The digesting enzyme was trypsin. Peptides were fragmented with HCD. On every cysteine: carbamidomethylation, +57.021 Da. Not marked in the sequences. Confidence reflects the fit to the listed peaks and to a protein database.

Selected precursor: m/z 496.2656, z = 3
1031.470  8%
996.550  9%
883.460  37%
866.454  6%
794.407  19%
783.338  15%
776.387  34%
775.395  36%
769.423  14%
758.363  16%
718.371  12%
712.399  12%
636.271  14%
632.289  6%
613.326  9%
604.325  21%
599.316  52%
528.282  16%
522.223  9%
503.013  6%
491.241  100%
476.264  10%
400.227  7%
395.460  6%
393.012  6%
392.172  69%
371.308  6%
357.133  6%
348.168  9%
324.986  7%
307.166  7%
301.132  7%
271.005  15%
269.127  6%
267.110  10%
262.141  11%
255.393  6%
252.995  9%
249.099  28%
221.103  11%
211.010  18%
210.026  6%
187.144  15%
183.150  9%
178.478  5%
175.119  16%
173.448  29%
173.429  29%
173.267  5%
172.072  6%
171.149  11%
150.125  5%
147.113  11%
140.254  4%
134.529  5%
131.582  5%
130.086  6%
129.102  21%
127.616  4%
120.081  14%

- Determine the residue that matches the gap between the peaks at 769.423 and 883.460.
  Peak-to-peak difference 114.037; matches asparagine (N), residue mass 114.043.

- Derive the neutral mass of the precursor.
  1485.775 Da [(m/z − 1.00728) × 3].

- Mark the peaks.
  172.072: internal GN
175.119: y1
392.172: y3
400.227: b4
491.241: y4
528.282: b5
599.316: b6
604.325: y5
712.399: b7
718.371: y6
758.363: y7-17
769.423: b8
775.395: y7
866.454: b9-17
883.460: b9
996.550: b10

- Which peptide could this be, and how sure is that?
  1. KPSSQALGNIVGCR - almost certain, 99%

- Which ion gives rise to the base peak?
  m/z 491.241 is y4: the last 4 residues (VGCR), charge 1+.